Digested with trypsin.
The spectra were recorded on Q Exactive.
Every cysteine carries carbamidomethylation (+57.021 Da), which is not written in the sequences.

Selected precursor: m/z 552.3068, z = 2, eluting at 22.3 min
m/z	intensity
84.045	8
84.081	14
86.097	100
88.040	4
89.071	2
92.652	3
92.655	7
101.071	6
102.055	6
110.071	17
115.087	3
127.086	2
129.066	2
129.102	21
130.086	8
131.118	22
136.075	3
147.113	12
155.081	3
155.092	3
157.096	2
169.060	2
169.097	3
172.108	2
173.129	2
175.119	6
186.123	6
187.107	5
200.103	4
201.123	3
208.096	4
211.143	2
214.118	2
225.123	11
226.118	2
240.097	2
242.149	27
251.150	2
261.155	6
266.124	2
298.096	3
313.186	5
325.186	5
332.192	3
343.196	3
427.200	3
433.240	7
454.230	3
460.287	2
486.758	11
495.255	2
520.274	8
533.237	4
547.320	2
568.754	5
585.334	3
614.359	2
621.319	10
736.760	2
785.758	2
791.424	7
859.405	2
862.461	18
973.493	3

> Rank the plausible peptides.
IQAGLTSTANK [99%]

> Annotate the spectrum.
147.113: y1 | 261.155: y2 | 332.192: y3 | 433.240: y4 | 520.274: y5 | 621.319: y6 | 791.424: y8 | 862.461: y9 | 242.149: b2 | 313.186: b3 | 129.102: y1-H2O | 130.086: y1-NH3 | 973.493: y10-NH3 | 486.758: y10-H2O++ | 225.123: b2-NH3 | 129.066: internal AG | 172.108: internal QA-CO | 200.103: internal QA | 343.196: internal AGLT | 84.045: Q-NH3 immonium | 84.081: K-NH3 immonium | 86.097: L/I immonium | 101.071: Q immonium

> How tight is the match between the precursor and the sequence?
The computed m/z is 552.3064; the error is therefore +0.7 ppm.

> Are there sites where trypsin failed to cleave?
None present.

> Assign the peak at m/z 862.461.
Ion: y9. m/z: 862.461. Corresponds to the last 9 residues (AGLTSTANK), charge 1+.